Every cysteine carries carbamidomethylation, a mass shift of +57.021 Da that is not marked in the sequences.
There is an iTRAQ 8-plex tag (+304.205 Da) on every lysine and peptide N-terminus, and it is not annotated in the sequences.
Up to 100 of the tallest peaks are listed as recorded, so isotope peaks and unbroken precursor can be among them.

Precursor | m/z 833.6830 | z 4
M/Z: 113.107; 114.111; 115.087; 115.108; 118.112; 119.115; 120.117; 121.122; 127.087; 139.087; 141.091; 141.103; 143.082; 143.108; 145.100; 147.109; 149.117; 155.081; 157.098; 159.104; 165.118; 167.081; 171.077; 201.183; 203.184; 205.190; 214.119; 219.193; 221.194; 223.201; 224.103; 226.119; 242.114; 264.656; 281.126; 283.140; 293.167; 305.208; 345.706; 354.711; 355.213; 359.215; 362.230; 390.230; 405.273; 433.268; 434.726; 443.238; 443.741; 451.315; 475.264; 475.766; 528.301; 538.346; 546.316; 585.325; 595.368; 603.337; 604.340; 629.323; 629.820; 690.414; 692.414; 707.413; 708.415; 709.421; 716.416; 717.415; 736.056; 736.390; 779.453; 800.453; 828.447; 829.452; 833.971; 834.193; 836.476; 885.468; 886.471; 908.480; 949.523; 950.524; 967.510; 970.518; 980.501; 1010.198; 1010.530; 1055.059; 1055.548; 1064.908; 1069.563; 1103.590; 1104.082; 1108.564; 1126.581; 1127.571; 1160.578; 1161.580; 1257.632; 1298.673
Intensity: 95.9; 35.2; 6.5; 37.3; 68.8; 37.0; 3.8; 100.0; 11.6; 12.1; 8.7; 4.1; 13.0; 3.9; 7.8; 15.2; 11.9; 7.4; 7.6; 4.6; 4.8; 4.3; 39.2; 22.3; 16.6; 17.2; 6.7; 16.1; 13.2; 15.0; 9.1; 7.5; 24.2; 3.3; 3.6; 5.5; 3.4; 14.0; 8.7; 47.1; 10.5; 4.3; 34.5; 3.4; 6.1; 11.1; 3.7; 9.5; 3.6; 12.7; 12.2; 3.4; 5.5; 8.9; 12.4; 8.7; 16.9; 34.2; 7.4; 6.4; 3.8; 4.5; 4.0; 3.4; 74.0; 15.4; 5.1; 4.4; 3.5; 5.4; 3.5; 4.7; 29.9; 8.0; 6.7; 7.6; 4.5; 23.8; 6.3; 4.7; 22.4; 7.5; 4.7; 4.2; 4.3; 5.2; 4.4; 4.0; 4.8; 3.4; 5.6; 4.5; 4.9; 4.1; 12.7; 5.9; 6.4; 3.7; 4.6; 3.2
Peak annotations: 113.107 is reporter ion, 114.111 is reporter ion, 115.108 is reporter ion, 118.112 is reporter ion, 119.115 is reporter ion, 120.117 is reporter ion, 121.122 is reporter ion, 127.087 is int(GP-CO), 143.082 is int(P[Oxidation]G-CO), 155.081 is int(GP), 171.077 is int(P[Oxidation]G), 224.103 is int(PSG-H2O), 226.119 is int(PQ), 242.114 is int(PSG), 283.140 is int(GPQ), 305.208 is intact tag, 345.706 is y4-H2O(2+), 354.711 is y4(2+), 355.213 is y4(2+) 13C, 362.230 is b1, 390.230 is y5(2+), 451.315 is y1, 475.264 is y7(2+), 475.766 is y7(2+) 13C, 528.301 is b3-H2O, 538.346 is y2, 546.316 is b3, 585.325 is b4-H2O, 595.368 is y3, 603.337 is b4, 604.340 is b4 13C, 690.414 is y4-H2O, 708.415 is y4, 709.421 is y4 13C, 716.416 is int(P[Oxidation]GP[Oxidation]K), 717.415 is int(P[Oxidation]KGN), 736.056 is y17(3+), 736.390 is y17(3+) 13C, 779.453 is y5, 800.453 is a6, 828.447 is b6, 829.452 is b6 13C, 836.476 is y6, 885.468 is b7, 886.471 is b7 13C, 949.523 is y7, 950.524 is y7 13C, 1055.059 is y16(2+), 1055.548 is b17(2+), 1069.563 is b9, 1103.590 is y17(2+), 1108.564 is b10-H2O, 1126.581 is b10
Ranked matches:
  GPSGPQGPSGPP[Oxidation]GP[Oxidation]KGNSGEP[Oxidation]GAP[Oxidation]GSK - 40%
  GPSGPQGPSGP[Oxidation]P[Oxidation]GPKGNSGEP[Oxidation]GAP[Oxidation]GSK - 30%
Precursor neutral mass: 3330.703 Da

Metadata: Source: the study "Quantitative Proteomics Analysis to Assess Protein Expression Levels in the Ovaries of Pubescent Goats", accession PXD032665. Organism of origin: Capra hircus. The protein sample was treated with trypsin for digestion. Mass spectrometer used: Q Exactive HF.